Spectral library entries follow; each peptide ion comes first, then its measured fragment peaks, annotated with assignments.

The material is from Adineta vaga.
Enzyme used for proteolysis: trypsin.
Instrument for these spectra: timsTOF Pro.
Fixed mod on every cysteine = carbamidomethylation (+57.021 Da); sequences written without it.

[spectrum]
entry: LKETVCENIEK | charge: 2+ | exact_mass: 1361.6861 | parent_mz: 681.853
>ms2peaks
231.124 (41)
272.128 (24)
276.156 (22) <y2>
372.234 (22)
385.207 (18)
387.190 (18)
388.206 (16)
420.191 (22)
422.249 (30)
437.148 (18)
445.315 (17)
447.125 (18)
456.248 (16)
480.198 (26)
480.212 (28)
484.248 (25)
486.265 (22) <y4-NH3>
489.216 (20)
503.284 (42) <y4>
530.206 (17)
545.272 (19)
552.254 (24) <y9-H2O++>
556.322 (25)
558.312 (27)
566.188 (23)
595.258 (21)
597.253 (23)
606.813 (21)
616.310 (23) <y10-H2O++>
616.795 (20) <y10-NH3++>
625.308 (85) <y10++>
626.791 (18)
629.801 (49)
630.790 (30)
645.341 (16)
647.245 (18)
661.286 (17)
672.379 (19)
672.849 (18) <prec-H2O++>
673.845 (23)
680.225 (18)
689.328 (16)
731.370 (17) <b6>
734.300 (20)
735.285 (17)
792.361 (44) <y6>
793.342 (21)
812.335 (17)
856.486 (23)
860.424 (22) <b7>
889.513 (20)
891.430 (35) <y7>
918.456 (20)
929.483 (20)
929.517 (16)
976.406 (19)
992.475 (85) <y8>
1070.534 (17) <b9-NH3>
1086.472 (18)
1103.496 (73) <y9-H2O>
1121.513 (71) <y9>
1122.512 (100)
1123.531 (37)
1190.622 (16)
Certainty: 0.99

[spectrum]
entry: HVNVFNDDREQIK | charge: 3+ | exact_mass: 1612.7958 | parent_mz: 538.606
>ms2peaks
209.087 (9)
217.096 (7)
225.135 (6)
243.145 (7)
245.077 (6)
260.198 (7) <y2>
316.168 (5)
330.166 (6)
351.175 (8) <b3>
387.273 (16)
389.200 (14)
394.680 (6)
394.718 (7) <y6++>
426.223 (8)
450.247 (18) <b4>
451.264 (9)
451.559 (6)
484.203 (6)
489.902 (7)
490.269 (16)
524.329 (23)
524.743 (8)
540.282 (13)
547.296 (6)
571.355 (17)
586.313 (8)
595.804 (6)
599.233 (7)
600.287 (12)
602.809 (11)
611.810 (16)
613.785 (9) <b10++>
622.303 (5)
632.826 (13)
637.312 (9)
639.357 (16)
640.330 (11)
658.801 (6)
667.326 (11)
668.329 (25)
676.336 (19)
677.816 (22) <b11++>
689.342 (24) <y11++>
694.826 (9)
716.842 (8)
724.846 (8)
725.837 (16) <b12-NH3++>
733.849 (47)
738.882 (15) <y12++>
743.366 (8)
754.386 (13)
758.301 (17)
788.427 (8) <y6>
814.445 (9)
826.385 (7) <b7>
833.424 (10)
851.438 (100)
854.454 (7)
905.382 (9)
979.534 (6)
1017.488 (6)
1017.504 (6) <y8>
1018.470 (5)
1165.575 (5)
Certainty: 0.99

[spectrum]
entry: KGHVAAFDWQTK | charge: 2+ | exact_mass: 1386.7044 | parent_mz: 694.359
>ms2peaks
284.139 (42)
300.129 (26)
323.176 (21) <b3>
344.200 (25)
422.248 (50) <b4>
423.261 (30)
444.247 (27)
447.209 (34)
458.176 (21)
471.202 (25)
504.700 (21)
507.256 (26)
515.769 (42)
526.300 (22)
561.755 (24)
562.296 (71) <y4>
563.310 (23)
564.335 (23) <b6>
566.274 (36)
566.286 (25)
573.284 (29)
581.259 (30)
600.045 (30)
601.807 (36) <y10++>
612.298 (28) <b11-H2O++>
612.785 (24) <b11-NH3++>
621.822 (40)
632.329 (22)
633.751 (24)
641.300 (21)
661.298 (26)
663.283 (24)
673.277 (31)
677.334 (87) <y5>
679.346 (28)
682.350 (21)
685.363 (42) <prec-H2O++>
685.841 (100) <prec-NH3++>
686.859 (66)
687.317 (29)
696.322 (46)
696.341 (24)
696.666 (30)
722.381 (21)
735.358 (22)
738.391 (22)
788.367 (36)
788.437 (30)
817.401 (47)
826.410 (67) <b8>
827.427 (38)
875.103 (20)
895.422 (28) <y7>
951.471 (28)
951.495 (27)
966.469 (97) <y8>
968.474 (55)
971.459 (25)
995.481 (22) <b9-NH3>
1012.475 (23)
1013.490 (59)
1102.558 (23)
1111.494 (37)
1259.643 (25)
Certainty: 0.99

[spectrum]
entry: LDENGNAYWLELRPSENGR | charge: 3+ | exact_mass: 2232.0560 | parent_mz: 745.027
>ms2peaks
335.103 (10)
358.155 (18)
472.208 (8) <b4>
500.285 (20)
529.274 (52) <y9++>
585.816 (48) <y10++>
593.289 (8)
598.254 (10)
609.239 (10)
626.248 (9) <b6-NH3>
657.663 (9)
659.316 (21) <y6>
663.324 (14)
663.647 (11)
669.322 (17)
678.856 (68) <y11++>
680.254 (15)
683.974 (10)
686.295 (9)
687.288 (8)
697.273 (23) <b7-NH3>
701.662 (8)
730.351 (11)
733.348 (15)
739.029 (9) <prec-H2O+++>
739.360 (23) <prec-H2O+++ 13C>
739.687 (44)
760.385 (92) <y12++>
765.882 (10)
795.903 (100) <y13++>
852.926 (42) <y14++>
860.480 (9)
873.426 (11)
879.958 (8)
881.437 (43) <y15++>
881.941 (70) <y15++ 13C>
884.914 (10)
888.431 (11)
888.936 (29)
889.461 (8)
929.955 (15) <y16-NH3++>
930.983 (8)
931.954 (9)
938.458 (49) <y16++>
938.961 (64) <y16++ 13C>
939.446 (22)
941.945 (10)
943.948 (19)
964.472 (8)
993.979 (8) <y17-H2O++>
994.471 (28) <y17-NH3++>
994.956 (8)
1002.980 (64) <y17++>
1003.984 (65)
1009.471 (8)
1010.989 (12)
1011.027 (11)
1011.493 (17)
1040.502 (8) <y9-NH3>
1051.972 (9) <y18-NH3++>
1052.491 (11)
1060.493 (48) <y18++>
1061.482 (10)
1065.983 (17)
Certainty: 0.99